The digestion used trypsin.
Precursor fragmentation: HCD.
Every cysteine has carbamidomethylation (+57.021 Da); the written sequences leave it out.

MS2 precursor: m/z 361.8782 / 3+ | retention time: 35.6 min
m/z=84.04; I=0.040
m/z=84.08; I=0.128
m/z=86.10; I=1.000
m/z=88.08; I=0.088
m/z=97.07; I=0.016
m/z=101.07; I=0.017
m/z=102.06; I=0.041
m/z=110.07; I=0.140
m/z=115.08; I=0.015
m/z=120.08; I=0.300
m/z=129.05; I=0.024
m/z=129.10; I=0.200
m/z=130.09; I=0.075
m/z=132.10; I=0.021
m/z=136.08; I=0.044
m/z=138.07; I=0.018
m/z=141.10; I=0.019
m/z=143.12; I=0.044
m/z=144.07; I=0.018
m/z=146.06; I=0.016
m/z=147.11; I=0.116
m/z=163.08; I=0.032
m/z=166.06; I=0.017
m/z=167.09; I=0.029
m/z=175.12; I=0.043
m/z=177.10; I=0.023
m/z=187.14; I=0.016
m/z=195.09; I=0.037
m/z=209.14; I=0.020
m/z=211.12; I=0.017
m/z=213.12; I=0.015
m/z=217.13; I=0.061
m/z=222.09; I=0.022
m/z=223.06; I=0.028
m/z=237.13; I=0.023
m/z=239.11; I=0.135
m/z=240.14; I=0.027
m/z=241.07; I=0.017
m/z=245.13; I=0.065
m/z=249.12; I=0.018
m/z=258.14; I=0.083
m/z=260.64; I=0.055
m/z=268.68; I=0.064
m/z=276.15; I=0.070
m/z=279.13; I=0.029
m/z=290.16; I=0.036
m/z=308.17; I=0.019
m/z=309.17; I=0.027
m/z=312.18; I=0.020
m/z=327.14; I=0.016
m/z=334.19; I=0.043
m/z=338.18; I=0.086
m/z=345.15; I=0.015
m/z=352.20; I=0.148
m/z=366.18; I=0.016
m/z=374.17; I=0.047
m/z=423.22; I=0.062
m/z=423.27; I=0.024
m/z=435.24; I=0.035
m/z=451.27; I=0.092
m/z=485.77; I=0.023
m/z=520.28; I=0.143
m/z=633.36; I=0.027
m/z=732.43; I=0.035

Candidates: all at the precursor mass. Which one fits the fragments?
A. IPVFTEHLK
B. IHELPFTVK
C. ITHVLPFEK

C, which is ITHVLPFEK. Counting the matched b and y ions gives 2 for A, 2 for B and 11 for C.

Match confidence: high
Assignments: 86.10 -> imm L/I | 120.08 -> imm F | 129.10 -> y1-H2O | 352.20 -> b3 | 520.28 -> y4 | 110.07 -> imm H | 239.11 -> internal TH | 84.08 -> imm K-NH3 | 147.11 -> y1 | 451.27 -> b4 | 338.18 -> internal THV | 258.14 -> y2-H2O | 130.09 -> y1-NH3 | 276.15 -> y2 | 245.13 -> internal PF | 423.22 -> y3 | 217.13 -> b4-H2O^2 | 260.64 -> y4^2 | 374.17 -> internal PFE | 334.19 -> b3-H2O | 102.06 -> imm E | 84.04 -> imm E-H2O | 732.43 -> y6 | 435.24 -> y7^2 | 633.36 -> y5 | 423.27 -> a4 | 485.77 -> y8^2 | 237.13 -> internal HV | 209.14 -> internal HV-CO | 211.12 -> internal TH-CO | 187.14 -> a2